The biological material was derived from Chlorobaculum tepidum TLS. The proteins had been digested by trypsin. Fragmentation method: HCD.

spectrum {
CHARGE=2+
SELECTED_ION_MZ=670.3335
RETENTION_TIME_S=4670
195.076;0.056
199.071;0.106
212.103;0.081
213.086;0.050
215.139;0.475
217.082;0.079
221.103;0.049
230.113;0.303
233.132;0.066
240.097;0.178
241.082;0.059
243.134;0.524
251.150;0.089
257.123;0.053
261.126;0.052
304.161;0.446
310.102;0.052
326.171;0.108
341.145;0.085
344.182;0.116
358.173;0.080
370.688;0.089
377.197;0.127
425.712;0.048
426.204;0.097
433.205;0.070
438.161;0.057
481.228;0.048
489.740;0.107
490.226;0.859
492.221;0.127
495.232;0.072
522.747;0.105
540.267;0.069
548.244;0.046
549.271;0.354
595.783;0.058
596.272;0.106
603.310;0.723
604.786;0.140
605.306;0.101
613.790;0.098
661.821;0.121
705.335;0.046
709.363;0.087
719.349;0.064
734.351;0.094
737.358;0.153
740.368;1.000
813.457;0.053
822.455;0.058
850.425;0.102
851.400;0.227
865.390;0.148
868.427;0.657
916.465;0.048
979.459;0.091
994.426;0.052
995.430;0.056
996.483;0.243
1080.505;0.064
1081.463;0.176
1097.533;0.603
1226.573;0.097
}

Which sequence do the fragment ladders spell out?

At charge 2+, a precursor m/z of 670.3335 gives a neutral mass of 1338.652 Da.

y series, reading in from the C-terminus, initial value water plus a proton (19.018):
y2 304.161: +285.143 = a gap that may be E + R, or V + W (this step gives no order)
y3 433.205: +129.044 = E
y4 490.226: +57.021 = G
y5 603.310: +113.084 = L/I
y6 740.368: +137.058 = H
y7 868.427: +128.059 = Q
y8 996.483: +128.056 = Q
y9 1097.533: +101.050 = T
y10 1226.573: +129.040 = E
Last y ion to MH+: 113.09 = L/I

b series, N-terminal residue first, counted from a proton (1.007):
b2 243.134: +242.127 = a gap that may be E + L/I, or K + N (this step gives no order)
b3 344.182: +101.048 = T
b? 737.358: +393.176 = a gap that this step does not resolve

These steps get as far as LETQQHLGE(285.143 Da), leaving the gaps open. Each L may be isoleucine.

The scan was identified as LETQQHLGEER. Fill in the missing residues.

Gap 285.143 -> ER (285.144)
Total: 1338.653 Da calculated, 1338.652 Da from the precursor.

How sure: 99%
Annotated peaks:
740.368  y6+
490.226  y4+
603.310  y5+
868.427  y7+
1097.533  y9+
243.134  b2+
215.139  a2+
304.161  y2+
549.271  y9++
230.113  int TQ
996.483  y8+
851.400  y7-NH3+
737.358  b6+
604.786  y10-H2O++
661.821  p-NH3++
344.182  b3+
326.171  b3-H2O+
489.740  y8-H2O++
613.790  y10++
426.204  y7-NH3++
1226.573  y10+
979.459  y8-NH3+
251.150  int HL
370.688  y6++
709.363  a6+
212.103  int TQ-H2O
358.173  int TQQ
495.232  int TQQH
433.205  y3+
540.267  y9-H2O++
1080.505  y9-NH3+
719.349  b6-H2O+
257.123  int QQ
425.712  y7-H2O++